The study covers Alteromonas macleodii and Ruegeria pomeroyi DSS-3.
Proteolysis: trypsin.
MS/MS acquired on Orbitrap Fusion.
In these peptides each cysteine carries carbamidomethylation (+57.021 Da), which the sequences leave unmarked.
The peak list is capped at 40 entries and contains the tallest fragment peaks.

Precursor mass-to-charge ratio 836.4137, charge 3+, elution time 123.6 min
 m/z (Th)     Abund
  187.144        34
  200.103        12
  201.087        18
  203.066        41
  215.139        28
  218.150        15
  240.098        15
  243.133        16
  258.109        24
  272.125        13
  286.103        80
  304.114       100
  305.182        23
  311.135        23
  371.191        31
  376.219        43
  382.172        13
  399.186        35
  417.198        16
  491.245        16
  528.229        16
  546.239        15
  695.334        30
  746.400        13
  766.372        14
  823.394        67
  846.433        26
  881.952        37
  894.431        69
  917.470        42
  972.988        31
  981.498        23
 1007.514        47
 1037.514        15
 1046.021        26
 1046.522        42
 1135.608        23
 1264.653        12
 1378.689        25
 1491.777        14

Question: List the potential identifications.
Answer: SDTLEQAAAELNEKLAGAGFDASAK, probability 99%

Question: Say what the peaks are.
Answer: int TL-CO 187.14 | int QA 200.10 | int AE 201.09 | b2 203.07 | int TL 215.14 | y2 218.15 | int EQ-H2O 240.10 | int LE 243.13 | int EQ 258.11 | int AAE 272.13 | b3-H2O 286.10 | b3 304.11 | y3 305.18 | int LEQ 371.19 | y4 376.22 | b4-H2O 399.19 | b4 417.20 | y5 491.25 | b5-H2O 528.23 | b5 546.24 | y7 695.33 | y15(2+) 746.40 | y8 766.37 | y9 823.39 | y17(2+) 846.43 | y18(2+) 881.95 | y10 894.43 | y19(2+) 917.47 | y20-NH3(2+) 972.99 | y20(2+) 981.50 | y11 1007.51 | y21-NH3(2+) 1037.51 | y21(2+) 1046.02 | y21(2+) M+1 1046.52 | y12 1135.61 | y13 1264.65 | y14 1378.69 | y15 1491.78

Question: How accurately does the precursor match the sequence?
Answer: The expected m/z is 836.4135, making the error +0.2 ppm.

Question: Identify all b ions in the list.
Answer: b2, b3, b4 and b5.